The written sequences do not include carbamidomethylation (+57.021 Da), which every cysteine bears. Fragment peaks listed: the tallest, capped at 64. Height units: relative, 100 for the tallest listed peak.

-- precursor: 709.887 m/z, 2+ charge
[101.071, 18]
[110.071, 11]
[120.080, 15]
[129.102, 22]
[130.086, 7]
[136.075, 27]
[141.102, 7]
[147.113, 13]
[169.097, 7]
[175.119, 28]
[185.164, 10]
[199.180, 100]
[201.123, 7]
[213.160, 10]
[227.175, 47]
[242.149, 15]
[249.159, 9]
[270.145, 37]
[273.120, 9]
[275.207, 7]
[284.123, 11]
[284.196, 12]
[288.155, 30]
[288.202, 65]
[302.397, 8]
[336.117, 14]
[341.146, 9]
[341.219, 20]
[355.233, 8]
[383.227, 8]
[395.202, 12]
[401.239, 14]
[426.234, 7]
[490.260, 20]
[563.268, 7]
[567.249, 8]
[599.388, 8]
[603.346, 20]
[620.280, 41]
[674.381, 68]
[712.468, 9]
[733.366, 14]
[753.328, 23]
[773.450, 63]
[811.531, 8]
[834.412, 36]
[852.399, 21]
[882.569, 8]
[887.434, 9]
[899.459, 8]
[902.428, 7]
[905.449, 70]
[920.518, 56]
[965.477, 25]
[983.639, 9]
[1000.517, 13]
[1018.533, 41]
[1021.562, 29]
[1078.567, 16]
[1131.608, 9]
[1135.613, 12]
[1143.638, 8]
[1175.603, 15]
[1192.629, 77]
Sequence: SSLLLATLGEMQR (confident, 99%)
PTMs: none | Elemental formula: C60H107N17O20S | Intensity explained: 27% | Cleavages seen: 7 of 12 | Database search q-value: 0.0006
Peak assignments:
175.119: y1
620.280: y5
733.366: y6
834.412: y7
905.449: y8
1018.533: y9
1131.608: y10
288.155: b3
401.239: b4
887.434: y8-H2O
1000.517: y9-H2O
270.145: b3-H2O
383.227: b4-H2O
101.071: imm Q

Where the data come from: Species listed for the study: Mus musculus and Rattus norvegicus. Experimental condition: material: brain membrane fraction; treatment: none (input membranes); method: Q Exactive HF-X, HCD top25. Digestion was done with trypsin. Fragmentation was carried out by HCD.